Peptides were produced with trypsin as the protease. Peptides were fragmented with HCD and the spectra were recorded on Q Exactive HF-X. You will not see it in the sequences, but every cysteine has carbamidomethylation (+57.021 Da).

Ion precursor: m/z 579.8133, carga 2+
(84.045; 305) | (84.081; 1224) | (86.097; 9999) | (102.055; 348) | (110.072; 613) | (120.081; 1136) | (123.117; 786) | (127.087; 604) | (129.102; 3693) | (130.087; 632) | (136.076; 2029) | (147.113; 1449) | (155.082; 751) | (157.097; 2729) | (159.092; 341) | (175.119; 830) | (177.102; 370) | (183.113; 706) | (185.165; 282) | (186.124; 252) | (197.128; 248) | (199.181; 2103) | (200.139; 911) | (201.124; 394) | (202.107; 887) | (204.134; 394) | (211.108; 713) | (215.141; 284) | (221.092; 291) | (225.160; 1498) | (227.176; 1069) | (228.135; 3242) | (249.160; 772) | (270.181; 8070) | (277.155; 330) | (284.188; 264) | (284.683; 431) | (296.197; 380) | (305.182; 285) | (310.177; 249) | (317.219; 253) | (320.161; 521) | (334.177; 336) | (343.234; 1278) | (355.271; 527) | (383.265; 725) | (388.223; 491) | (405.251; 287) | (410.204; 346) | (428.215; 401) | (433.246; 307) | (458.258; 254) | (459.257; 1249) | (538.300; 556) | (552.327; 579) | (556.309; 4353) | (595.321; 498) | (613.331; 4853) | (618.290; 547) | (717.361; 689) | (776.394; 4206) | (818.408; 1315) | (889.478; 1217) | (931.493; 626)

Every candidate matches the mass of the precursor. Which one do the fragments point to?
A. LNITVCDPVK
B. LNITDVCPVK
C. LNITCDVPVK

A fits best. Matched b and y ions: 8 for A, 6 for B and 6 for C.

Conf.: secure, 99%
Peaks accounted for: L/I immonium at 86.097, y(1)-H2O at 129.102, b(2) at 228.135, y(1) at 147.113, y(7) at 818.408, y(3) at 343.234, K-NH3 immonium at 84.081, a(2) at 200.139, b(2)-NH3 at 211.108, y(6) at 717.361, y(1)-NH3 at 130.087, y(8) at 931.493, y(5) at 618.290, y(4) at 458.258